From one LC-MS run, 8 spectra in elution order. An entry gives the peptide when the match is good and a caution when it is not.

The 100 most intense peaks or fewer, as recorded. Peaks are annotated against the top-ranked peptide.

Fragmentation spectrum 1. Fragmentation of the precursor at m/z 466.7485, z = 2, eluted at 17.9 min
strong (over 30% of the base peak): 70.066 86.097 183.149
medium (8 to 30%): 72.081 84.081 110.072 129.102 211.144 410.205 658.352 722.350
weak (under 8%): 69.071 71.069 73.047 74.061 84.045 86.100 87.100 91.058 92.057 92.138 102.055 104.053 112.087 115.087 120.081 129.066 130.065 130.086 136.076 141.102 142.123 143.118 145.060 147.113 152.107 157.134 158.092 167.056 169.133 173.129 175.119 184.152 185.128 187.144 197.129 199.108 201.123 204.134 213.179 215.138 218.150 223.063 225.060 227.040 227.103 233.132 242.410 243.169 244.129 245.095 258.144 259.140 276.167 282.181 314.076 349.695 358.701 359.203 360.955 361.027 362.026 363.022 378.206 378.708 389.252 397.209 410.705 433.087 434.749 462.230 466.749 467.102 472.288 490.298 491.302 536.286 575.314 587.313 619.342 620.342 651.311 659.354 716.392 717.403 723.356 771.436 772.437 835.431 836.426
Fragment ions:
* 175.119 = y1 +R
* 276.167 = y2 +T
* 462.230 = y4 +GE
* 575.314 = y5 +I
* 722.350 = y6 +M(ox)
* 410.205 = y7 2+ +P
* 211.144 = b2 +IP
* 158.092 = y1-NH3
* 259.140 = y2-NH3
* 658.352 = y6-CH4SO
* 378.206 = y7-CH4SO 2+
* 183.149 = a2
* 434.749 = parent-CH4SO 2+
* 466.749 = parent 2+
* 245.095 = int. PM(ox)
* 70.066 = immonium P
* 74.061 = immonium T
* 84.045 = immonium E-H2O
* 86.097 = immonium L/I
* 102.055 = immonium E
* 104.053 = immonium M
* 112.087 = immonium R-NH3
* 71.069 = immonium P isotope
* 87.100 = immonium L/I isotope
* 184.152 = a2 isotope
* 378.708 = y7-CH4SO 2+ isotope
* 410.705 = y7 2+ isotope
* 659.354 = y6-CH4SO isotope
* 723.356 = y6 isotope
Interpretation: IPM(ox)IGETR (highly likely, 95%)
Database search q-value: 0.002
Neutral mass: 931.482 Da

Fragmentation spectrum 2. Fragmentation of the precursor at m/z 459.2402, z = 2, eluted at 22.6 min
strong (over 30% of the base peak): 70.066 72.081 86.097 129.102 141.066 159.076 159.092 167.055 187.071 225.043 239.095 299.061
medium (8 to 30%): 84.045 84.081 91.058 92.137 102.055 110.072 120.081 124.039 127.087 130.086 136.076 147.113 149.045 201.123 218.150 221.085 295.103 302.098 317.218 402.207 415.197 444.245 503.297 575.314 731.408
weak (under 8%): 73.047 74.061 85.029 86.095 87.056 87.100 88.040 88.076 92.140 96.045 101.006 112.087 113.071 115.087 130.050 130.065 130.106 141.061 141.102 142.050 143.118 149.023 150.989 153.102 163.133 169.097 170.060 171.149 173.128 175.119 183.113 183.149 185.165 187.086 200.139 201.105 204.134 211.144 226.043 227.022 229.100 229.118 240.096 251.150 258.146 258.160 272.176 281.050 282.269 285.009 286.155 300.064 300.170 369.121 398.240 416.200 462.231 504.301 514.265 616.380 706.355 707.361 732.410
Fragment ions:
* 147.113 = y1 +K
* 218.150 = y2 +A
* 317.218 = y3 +V
* 503.297 = y4 +W
* 616.380 = y5 +I
* 731.408 = y6 +D
* 187.071 = b2 +GE
* 302.098 = b3 +D
* 129.102 = y1-H2O
* 130.086 = y1-NH3
* 200.139 = y2-H2O
* 201.123 = y2-NH3
* 159.076 = a2
* 415.197 = int. DIW
* 514.265 = int. DIWV
* 72.081 = immonium V
* 84.045 = immonium E-H2O
* 84.081 = immonium K-NH3
* 86.097 = immonium L/I
* 88.040 = immonium D
* 102.055 = immonium E
* 159.092 = immonium W
* 87.100 = immonium L/I isotope
* 416.200 = int. DIW isotope
* 504.301 = y4 isotope
* 732.410 = y6 isotope
Interpretation: GEDIWVAK (highly likely, 95%)
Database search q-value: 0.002
Neutral mass: 916.466 Da

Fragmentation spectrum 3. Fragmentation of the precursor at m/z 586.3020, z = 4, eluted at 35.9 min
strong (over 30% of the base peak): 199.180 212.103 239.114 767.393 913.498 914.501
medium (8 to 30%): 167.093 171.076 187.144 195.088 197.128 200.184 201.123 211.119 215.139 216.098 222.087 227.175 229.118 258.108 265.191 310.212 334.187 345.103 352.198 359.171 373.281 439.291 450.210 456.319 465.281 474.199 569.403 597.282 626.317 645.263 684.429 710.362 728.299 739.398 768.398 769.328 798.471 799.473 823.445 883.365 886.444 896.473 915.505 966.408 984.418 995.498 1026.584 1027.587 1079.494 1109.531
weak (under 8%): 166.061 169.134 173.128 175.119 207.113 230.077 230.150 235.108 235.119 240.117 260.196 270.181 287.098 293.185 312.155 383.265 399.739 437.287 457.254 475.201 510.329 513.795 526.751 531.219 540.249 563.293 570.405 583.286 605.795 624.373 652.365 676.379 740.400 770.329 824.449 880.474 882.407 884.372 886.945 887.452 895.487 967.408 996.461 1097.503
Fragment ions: -
Interpretation: no peptide assigned
Neutral mass: 2341.179 Da

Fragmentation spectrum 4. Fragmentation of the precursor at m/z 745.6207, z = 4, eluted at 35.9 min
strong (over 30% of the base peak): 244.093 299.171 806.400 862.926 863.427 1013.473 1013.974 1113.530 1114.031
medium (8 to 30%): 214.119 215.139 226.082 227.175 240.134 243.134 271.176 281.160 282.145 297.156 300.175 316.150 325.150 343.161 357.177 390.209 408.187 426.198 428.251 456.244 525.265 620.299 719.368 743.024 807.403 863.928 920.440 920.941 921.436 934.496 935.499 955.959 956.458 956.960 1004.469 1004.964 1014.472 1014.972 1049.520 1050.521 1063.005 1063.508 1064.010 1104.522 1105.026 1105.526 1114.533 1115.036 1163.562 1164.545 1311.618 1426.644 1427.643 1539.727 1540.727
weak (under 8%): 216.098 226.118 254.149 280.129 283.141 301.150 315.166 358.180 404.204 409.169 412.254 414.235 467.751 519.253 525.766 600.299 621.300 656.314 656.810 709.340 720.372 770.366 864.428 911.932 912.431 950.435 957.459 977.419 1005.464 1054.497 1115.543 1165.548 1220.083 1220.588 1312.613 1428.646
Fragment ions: -
Interpretation: unassigned
Neutral mass: 2978.454 Da

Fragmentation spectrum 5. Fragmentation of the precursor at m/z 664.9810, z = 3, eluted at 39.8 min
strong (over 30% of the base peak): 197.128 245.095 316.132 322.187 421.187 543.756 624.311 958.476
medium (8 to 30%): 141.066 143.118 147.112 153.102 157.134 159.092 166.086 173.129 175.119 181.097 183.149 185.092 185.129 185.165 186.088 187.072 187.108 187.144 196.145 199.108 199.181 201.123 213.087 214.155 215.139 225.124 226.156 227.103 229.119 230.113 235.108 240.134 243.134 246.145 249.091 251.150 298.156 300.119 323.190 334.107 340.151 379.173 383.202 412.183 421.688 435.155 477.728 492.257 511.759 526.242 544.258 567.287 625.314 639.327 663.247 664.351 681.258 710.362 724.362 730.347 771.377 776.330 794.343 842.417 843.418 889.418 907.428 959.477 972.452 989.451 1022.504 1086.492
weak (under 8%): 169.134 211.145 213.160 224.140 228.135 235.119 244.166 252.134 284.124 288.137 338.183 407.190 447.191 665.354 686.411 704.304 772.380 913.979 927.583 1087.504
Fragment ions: -
Interpretation: unidentified
Neutral mass: 1991.921 Da

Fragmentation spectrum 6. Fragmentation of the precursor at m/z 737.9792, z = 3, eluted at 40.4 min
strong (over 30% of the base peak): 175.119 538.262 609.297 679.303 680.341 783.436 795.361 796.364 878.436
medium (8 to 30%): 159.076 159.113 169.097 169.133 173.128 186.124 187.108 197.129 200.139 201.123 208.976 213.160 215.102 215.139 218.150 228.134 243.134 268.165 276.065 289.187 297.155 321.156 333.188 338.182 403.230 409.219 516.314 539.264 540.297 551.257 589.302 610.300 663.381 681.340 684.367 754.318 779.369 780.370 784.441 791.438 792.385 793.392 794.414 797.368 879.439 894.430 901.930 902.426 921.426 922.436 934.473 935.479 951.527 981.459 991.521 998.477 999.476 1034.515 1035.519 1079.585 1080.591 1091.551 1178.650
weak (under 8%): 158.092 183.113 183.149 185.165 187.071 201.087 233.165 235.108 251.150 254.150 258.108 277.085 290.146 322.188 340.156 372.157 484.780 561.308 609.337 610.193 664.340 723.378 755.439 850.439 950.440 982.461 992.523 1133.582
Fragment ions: -
Interpretation: no peptide assigned
Neutral mass: 2210.916 Da

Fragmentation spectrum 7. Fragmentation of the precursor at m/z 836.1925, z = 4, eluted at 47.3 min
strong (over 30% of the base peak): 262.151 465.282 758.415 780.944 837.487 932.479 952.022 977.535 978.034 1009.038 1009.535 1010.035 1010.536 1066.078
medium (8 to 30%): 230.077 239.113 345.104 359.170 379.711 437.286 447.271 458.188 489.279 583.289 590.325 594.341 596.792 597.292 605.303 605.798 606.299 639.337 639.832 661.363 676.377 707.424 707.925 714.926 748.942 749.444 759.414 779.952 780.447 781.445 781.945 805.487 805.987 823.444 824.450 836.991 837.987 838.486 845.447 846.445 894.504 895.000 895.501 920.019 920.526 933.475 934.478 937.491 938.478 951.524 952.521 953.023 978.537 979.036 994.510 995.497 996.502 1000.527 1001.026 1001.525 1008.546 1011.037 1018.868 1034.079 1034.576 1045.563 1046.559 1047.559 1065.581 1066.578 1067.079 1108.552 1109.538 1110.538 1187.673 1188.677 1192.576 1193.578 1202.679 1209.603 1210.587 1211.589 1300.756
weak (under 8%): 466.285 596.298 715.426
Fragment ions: -
Interpretation: not identified
Neutral mass: 3340.741 Da

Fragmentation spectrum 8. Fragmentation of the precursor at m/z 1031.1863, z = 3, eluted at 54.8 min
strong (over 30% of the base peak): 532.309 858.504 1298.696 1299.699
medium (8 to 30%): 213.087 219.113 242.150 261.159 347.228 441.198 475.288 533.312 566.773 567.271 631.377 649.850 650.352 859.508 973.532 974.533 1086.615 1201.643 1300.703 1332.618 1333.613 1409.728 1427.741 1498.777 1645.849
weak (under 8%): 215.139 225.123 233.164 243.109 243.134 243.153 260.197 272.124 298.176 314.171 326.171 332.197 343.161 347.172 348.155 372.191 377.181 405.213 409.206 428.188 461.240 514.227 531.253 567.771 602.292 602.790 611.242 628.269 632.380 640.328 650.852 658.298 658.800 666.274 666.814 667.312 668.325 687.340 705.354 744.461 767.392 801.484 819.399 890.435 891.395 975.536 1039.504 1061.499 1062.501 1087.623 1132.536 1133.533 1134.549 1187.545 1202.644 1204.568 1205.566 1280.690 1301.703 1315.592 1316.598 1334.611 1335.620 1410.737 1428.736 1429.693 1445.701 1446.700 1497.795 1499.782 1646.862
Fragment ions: -
Interpretation: none found
Neutral mass: 3090.537 Da
Some peaks fit a peptide that may have been co-isolated: IQYGGSVNAGNAAELFAQPDIDGGLVGGASLK, charge 3, m/z 1030.53; its peaks: b2 242.150, y2 260.197, y3 347.228, b3 405.213, y5 475.288, y6 532.309, y7 631.377, b7 705.354, y8 744.461, y9 801.484, b8 819.399, y10 858.504, b9 890.435, y11 973.532, b11 1061.499, y12 1086.615, b12 1132.536, y13 1201.643, y14 1298.696, b14 1332.618, b15 1445.701, y16 1497.795

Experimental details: The analysed material came from Roseburia intestinalis L1-82. Sample details: strain: L1-82; genome: PRJNA30005; medium: YCFA with 0.5% acetylated galactoglucomannan; time: mid-exponential phase. Digestion of the proteins employed trypsin. Precursors were fragmented using HCD; instrument: Q Exactive.